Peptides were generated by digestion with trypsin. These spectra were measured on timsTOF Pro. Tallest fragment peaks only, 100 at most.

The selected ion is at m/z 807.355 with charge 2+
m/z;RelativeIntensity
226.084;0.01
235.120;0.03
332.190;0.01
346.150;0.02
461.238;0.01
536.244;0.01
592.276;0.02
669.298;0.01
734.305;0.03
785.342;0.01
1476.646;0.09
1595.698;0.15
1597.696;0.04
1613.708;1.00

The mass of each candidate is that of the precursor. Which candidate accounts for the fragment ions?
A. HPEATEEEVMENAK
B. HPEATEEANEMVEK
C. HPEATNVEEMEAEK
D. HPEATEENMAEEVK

HPEATEEEVMENAK (A).

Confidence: confident
Explained peaks:
1613.708 → precursor
1476.646 → y13
734.305 → b13++
235.120 → b2
592.276 → y5
346.150 → b3-H2O
536.244 → b5
461.238 → y4
332.190 → y3